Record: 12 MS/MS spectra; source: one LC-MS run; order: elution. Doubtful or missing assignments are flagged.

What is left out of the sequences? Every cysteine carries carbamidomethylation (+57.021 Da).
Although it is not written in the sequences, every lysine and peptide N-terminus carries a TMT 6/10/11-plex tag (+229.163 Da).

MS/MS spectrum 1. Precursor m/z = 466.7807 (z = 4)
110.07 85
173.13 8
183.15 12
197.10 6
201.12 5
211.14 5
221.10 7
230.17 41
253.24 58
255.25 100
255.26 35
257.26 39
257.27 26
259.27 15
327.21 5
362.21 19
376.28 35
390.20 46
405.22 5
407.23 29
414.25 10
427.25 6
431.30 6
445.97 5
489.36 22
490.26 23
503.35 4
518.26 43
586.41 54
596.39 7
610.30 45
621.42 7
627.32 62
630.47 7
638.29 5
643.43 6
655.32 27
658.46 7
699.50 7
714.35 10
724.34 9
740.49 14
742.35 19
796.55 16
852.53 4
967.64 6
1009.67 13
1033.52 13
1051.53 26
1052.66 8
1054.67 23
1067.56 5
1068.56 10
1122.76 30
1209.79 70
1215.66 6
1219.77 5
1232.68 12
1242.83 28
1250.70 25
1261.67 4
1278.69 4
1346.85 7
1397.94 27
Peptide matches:
#1 CQHSLGRPLPLK, probability 99%
Modifications: only the fixed ones | Chemical formula: C77[13C]8H144N22[15N]2O20S
Fragment annotation:
- 110.07: immonium H
- 173.13: int SL-CO
- 183.15: int PL-CO
- 201.12: int SL
- 211.14: int PL
- 230.17: whole tag
- 327.21: int LGR
- 362.21: a_1
- 376.28: y_1
- 390.20: b_1
- 414.25: int SLGR
- 489.36: y_2
- 490.26: a_2
- 518.26: b_2
- 586.41: y_3
- 596.39: y_9-H2O²⁺
- 627.32: a_3
- 638.29: b_3-NH3
- 655.32: b_3
- 699.50: y_4
- 714.35: a_4
- 724.34: b_4-H2O
- 742.35: b_4
- 796.55: y_5
- 1009.67: y_7
- 1051.53: b_7-NH3
- 1068.56: b_7
- 1122.76: y_8
- 1209.79: y_9
- 1250.70: a_9
- 1261.67: b_9-NH3
- 1278.69: b_9
- 1346.85: y_10

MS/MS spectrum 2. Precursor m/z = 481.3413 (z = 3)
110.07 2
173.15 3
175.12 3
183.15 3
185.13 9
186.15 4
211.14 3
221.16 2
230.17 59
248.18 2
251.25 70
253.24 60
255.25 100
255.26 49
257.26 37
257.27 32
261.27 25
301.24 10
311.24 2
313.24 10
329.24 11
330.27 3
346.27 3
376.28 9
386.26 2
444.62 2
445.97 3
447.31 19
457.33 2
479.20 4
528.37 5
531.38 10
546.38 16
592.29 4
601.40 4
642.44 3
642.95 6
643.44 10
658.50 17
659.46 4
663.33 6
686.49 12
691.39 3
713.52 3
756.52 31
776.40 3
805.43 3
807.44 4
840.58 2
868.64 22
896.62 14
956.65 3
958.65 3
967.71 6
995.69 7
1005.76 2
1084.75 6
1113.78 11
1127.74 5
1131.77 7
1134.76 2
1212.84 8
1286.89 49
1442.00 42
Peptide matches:
#1 VPKLVAK, probability 45%
#2 VPKVLAK, probability 25%
The order of two neighbouring residues is in doubt.
Fragment annotation, taking the likeliest candidate:
- 230.17: whole tag
- 301.24: a_1
- 329.24: b_1
- 376.28: y_1
- 447.31: y_2
- 528.37: y_3-H2O
- 546.38: y_3
- 642.44: y_4-NH3
- 659.46: y_4
- 868.64: a_4
- 896.62: b_4
- 1113.78: y_6
- 1442.00: p

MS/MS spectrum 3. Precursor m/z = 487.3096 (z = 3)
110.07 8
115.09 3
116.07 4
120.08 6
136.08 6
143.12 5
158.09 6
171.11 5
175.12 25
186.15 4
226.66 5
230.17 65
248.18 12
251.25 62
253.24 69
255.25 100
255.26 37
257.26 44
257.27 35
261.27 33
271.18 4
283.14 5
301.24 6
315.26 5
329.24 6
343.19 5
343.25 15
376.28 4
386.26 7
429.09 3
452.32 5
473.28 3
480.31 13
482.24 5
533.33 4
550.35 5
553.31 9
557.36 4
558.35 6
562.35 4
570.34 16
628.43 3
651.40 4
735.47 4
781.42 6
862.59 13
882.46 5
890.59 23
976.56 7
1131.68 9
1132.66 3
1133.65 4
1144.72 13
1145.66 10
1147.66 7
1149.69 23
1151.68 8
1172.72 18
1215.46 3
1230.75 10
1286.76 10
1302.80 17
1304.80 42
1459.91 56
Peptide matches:
#1 VGFKPAGGIR, probability 99%
Modifications: only the fixed ones | Chemical formula: C62[13C]8H116N16[15N]2O15
Fragment annotation:
- 120.08: immonium F
- 158.09: y_1-NH3
- 175.12: y_1
- 230.17: whole tag
- 271.18: y_2-NH3
- 301.24: a_1
- 329.24: b_1
- 386.26: b_2
- 473.28: y_5
- 533.33: b_3
- 553.31: y_6-NH3
- 558.35: b_7²⁺
- 570.34: y_6
- 862.59: a_4
- 890.59: b_4
- 1131.68: y_9
- 1144.72: a_8
- 1172.72: b_8
- 1459.91: p

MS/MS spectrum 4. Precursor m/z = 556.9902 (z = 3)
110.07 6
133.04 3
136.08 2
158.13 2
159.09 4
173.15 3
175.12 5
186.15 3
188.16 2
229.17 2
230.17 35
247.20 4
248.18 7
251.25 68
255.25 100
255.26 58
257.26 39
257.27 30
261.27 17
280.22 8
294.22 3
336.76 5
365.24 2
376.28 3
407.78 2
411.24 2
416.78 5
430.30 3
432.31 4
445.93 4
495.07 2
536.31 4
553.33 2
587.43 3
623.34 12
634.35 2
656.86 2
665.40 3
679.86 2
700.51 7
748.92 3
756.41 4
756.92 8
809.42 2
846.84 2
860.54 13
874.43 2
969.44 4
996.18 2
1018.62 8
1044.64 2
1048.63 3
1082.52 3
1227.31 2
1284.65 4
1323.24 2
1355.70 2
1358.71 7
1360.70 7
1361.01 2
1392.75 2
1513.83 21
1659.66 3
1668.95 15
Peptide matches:
#1 KLCWSCK, probability 90%
Modifications: only the fixed ones | Chemical formula: C66[13C]12H128N15[15N]3O17S2
Fragment annotation:
- 133.04: immonium C(cam)
- 159.09: immonium W
- 230.17: whole tag
- 294.22: b_1²⁺
- 376.28: y_1
- 536.31: y_2
- 587.43: b_1
- 623.34: y_3
- 700.51: b_2
- 809.42: y_4
- 860.54: b_3
- 969.44: y_5
- 1082.52: y_6
- 1668.95: p

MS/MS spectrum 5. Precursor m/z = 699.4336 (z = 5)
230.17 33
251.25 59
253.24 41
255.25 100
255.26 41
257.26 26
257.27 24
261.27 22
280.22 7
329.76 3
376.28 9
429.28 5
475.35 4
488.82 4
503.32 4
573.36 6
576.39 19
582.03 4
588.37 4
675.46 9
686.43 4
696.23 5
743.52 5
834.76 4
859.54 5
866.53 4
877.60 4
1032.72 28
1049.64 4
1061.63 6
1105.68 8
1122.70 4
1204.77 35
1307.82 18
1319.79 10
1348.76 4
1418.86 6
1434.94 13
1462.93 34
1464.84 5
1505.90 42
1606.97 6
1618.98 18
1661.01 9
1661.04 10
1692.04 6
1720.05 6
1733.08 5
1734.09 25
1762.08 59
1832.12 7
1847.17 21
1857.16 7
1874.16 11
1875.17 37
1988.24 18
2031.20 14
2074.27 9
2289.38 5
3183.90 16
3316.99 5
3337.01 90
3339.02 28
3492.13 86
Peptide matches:
#1 KVGNFTKPTTIISVDGDKVTVK, probability 99%
Modifications: only the fixed ones | Chemical formula: C145[13C]20H279N32[15N]5O43
Fragment annotation:
- 230.17: whole tag
- 376.28: y_1
- 429.28: b_4²⁺
- 475.35: y_2
- 576.39: y_3
- 675.46: y_4
- 743.52: b_3
- 866.53: y_12²⁺
- 1032.72: y_5
- 1105.68: b_6
- 1204.77: y_7
- 1319.79: y_8
- 1418.86: y_9
- 1434.94: a_7
- 1462.93: b_7
- 1505.90: y_10
- 1618.98: y_11
- 1661.04: b_9
- 1734.09: a_10
- 1762.08: b_10
- 1847.17: a_11
- 1857.16: b_11-H2O
- 1875.17: b_11
- 1988.24: b_12
- 2031.20: y_15
- 2289.38: b_15

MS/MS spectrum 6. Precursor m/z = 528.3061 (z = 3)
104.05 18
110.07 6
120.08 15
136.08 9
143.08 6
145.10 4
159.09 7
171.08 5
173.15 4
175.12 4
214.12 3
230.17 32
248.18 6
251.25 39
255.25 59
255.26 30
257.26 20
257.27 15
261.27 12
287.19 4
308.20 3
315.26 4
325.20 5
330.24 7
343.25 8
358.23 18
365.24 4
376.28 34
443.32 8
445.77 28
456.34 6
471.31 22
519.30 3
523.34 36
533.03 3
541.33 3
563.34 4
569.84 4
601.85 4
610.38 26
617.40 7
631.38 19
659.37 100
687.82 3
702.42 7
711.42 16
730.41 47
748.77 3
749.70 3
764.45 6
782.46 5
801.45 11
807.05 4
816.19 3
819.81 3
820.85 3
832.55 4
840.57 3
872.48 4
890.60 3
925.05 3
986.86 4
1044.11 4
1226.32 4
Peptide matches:
#1 GALGMAAATSFK, probability 99%
Modifications: only the fixed ones | Chemical formula: C65[13C]8H121N15[15N]2O19S
Fragment annotation:
- 104.05: immonium M
- 120.08: immonium F
- 143.08: int AA
- 214.12: int AAA
- 230.17: whole tag
- 287.19: b_1
- 330.24: a_2
- 358.23: b_2
- 376.28: y_1
- 443.32: a_3
- 471.31: b_3
- 523.34: y_2
- 610.38: y_3
- 631.38: a_5
- 659.37: b_5
- 702.42: a_6
- 711.42: y_4
- 730.41: b_6
- 764.45: y_5-H2O
- 782.46: y_5
- 801.45: b_7

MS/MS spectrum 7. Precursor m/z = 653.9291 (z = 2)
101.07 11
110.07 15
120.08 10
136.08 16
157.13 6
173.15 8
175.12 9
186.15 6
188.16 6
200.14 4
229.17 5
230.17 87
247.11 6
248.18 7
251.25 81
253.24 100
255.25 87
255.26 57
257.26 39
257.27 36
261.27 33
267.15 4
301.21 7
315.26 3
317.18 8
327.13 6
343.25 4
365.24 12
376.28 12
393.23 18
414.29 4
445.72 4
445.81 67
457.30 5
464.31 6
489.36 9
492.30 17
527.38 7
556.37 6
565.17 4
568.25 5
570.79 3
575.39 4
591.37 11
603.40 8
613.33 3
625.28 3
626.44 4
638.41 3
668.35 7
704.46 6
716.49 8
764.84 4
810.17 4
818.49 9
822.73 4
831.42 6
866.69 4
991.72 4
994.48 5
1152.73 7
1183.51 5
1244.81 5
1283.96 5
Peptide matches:
#1 YVVLNIK, probability 90%
Modifications: only the fixed ones | Chemical formula: C57[13C]8H109N11[15N]2O14
Fragment annotation:
- 136.08: immonium Y
- 230.17: whole tag
- 365.24: a_1
- 376.28: y_1
- 393.23: b_1
- 464.31: a_2
- 489.36: y_2
- 492.30: b_2
- 591.37: b_3
- 603.40: y_3
- 704.46: b_4
- 716.49: y_4
- 818.49: b_5

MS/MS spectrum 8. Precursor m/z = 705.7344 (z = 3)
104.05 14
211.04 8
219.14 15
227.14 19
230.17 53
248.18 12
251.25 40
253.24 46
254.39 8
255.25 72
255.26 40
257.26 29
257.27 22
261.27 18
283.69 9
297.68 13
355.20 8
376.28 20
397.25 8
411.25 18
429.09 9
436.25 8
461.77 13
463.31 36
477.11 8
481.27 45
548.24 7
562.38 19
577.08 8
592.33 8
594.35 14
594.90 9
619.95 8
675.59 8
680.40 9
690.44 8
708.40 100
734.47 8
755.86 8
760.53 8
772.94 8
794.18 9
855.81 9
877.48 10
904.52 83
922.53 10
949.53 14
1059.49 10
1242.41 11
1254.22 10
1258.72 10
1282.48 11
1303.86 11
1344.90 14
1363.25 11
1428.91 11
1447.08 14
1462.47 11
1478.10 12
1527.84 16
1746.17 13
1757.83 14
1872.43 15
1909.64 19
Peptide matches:
#1 GGHINLTMLGAMQVSK, probability 99%
Modifications: only the fixed ones | Chemical formula: C86[13C]8H161N23[15N]2O25S2
Fragment annotation:
- 104.05: immonium M
- 230.17: whole tag
- 297.68: b_4²⁺
- 376.28: y_1
- 411.25: b_6²⁺
- 461.77: b_7²⁺
- 463.31: y_2
- 481.27: b_3
- 562.38: y_3
- 594.35: b_4
- 690.44: y_4
- 708.40: b_5
- 877.48: y_14-H2O²⁺
- 904.52: b_7-H2O
- 922.53: b_7
- 949.53: y_7

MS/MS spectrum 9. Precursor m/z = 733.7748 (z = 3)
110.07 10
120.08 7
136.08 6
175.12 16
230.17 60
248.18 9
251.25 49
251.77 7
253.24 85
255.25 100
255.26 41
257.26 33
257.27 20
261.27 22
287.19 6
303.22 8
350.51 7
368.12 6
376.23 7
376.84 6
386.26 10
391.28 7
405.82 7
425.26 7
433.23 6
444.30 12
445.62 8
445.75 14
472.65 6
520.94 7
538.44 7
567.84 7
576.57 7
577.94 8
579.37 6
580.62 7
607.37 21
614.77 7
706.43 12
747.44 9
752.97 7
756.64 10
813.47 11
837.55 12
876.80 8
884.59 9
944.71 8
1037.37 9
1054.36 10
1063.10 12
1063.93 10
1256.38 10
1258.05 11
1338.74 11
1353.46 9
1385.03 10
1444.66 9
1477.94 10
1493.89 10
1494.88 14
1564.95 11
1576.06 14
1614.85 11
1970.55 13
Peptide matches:
#1 TLYVPKPEIQHLFR, probability 90%
Modifications: only the fixed ones | Chemical formula: C99[13C]8H169N23[15N]2O24
Fragment annotation:
- 110.07: immonium H
- 120.08: immonium F
- 175.12: y_1
- 230.17: whole tag
- 303.22: a_1
- 444.30: b_2
- 579.37: a_3
- 607.37: b_3
- 706.43: b_4
- 747.44: y_10²⁺
- 813.47: y_6
- 1493.89: y_10

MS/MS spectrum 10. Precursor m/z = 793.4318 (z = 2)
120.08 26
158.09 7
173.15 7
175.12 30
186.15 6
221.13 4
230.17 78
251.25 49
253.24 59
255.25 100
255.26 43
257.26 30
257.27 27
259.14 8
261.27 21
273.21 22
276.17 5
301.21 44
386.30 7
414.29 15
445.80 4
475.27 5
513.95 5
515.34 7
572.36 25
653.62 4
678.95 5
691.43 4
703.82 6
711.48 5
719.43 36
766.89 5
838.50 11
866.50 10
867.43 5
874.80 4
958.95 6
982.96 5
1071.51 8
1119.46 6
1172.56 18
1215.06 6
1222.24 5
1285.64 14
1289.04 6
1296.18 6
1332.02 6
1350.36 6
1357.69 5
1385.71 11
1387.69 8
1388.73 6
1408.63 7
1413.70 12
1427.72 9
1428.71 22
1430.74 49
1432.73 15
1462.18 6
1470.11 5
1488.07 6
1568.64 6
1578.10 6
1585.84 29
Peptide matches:
#1 ALTGFFTSNAATR, probability 99%
Modifications: only the fixed ones | Chemical formula: C68[13C]4H113N18[15N]O21
Fragment annotation:
- 120.08: immonium F
- 158.09: y_1-NH3
- 175.12: y_1
- 230.17: whole tag
- 259.14: y_2-NH3
- 273.21: a_1
- 276.17: y_2
- 301.21: b_1
- 386.30: a_2
- 414.29: b_2
- 515.34: b_3
- 572.36: b_4
- 691.43: a_5
- 719.43: b_5
- 838.50: a_6
- 866.50: b_6
- 867.43: y_8
- 1071.51: y_10
- 1172.56: y_11
- 1285.64: y_12
- 1585.84: p

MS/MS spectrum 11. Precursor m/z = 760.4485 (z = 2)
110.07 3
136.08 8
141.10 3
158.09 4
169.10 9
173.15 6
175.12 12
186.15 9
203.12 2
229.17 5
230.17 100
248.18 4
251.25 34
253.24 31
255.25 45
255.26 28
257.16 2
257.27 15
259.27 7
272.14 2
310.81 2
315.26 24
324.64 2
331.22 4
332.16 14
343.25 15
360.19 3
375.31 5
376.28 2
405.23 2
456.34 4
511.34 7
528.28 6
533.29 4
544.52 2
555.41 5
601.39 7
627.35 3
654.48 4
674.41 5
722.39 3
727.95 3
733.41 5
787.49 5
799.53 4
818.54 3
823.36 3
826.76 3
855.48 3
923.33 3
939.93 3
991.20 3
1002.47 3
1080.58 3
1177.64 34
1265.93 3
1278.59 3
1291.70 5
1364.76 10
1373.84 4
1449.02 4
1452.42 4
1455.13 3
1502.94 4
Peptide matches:
#1 LPAYLTVQMVR, probability 99%
Modifications: only the fixed ones | Chemical formula: C67[13C]4H119N16[15N]O17S
Fragment annotation:
- 136.08: immonium Y
- 158.09: y_1-NH3
- 175.12: y_1
- 230.17: whole tag
- 257.16: y_2-NH3
- 315.26: a_1
- 332.16: int PAY
- 343.25: b_1
- 405.23: y_3
- 511.34: b_3
- 533.29: y_4
- 674.41: b_4
- 733.41: y_6
- 787.49: b_5
- 1080.58: y_9
- 1177.64: y_10

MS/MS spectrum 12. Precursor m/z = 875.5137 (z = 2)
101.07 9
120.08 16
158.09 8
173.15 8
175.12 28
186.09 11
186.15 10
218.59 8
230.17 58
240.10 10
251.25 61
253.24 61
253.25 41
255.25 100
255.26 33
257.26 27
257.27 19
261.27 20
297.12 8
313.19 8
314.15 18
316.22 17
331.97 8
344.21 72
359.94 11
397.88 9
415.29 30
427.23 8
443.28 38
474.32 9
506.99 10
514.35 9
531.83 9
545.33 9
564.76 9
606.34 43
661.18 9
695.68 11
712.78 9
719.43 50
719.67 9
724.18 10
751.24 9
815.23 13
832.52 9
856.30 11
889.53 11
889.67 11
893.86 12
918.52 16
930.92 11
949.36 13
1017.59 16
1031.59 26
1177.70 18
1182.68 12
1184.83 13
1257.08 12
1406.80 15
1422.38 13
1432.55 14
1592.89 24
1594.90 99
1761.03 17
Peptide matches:
#1 NVYILGQQLAVFR, probability 99%
Modifications: only the fixed ones | Chemical formula: C79[13C]4H133N20[15N]O20
Fragment annotation:
- 101.07: immonium Q
- 120.08: immonium F
- 158.09: y_1-NH3
- 175.12: y_1
- 230.17: whole tag
- 313.19: int QLA
- 314.15: int GQQ
- 316.22: a_1
- 344.21: b_1
- 415.29: a_2
- 427.23: int LGQQ
- 443.28: b_2
- 606.34: b_3
- 719.43: b_4
- 832.52: b_5
- 889.53: b_6
- 918.52: y_8
- 1017.59: b_7
- 1031.59: y_9
- 1406.80: y_12

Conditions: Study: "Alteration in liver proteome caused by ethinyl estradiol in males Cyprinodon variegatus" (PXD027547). The sample was sourced from Cyprinodon variegatus. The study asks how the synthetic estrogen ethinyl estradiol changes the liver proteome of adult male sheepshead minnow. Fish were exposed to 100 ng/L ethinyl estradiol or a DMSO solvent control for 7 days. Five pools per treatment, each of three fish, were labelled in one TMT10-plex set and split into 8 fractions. Conditions of this sample: run type: fraction series; material: liver; sex: male; TMT mix: 5 ethinyl estradiol 100 ng/L pools and 5 solvent control (DMSO) pools; time: 7 days exposure. The proteins were cleaved with trypsin. These spectra were measured on LTQ Orbitrap Elite.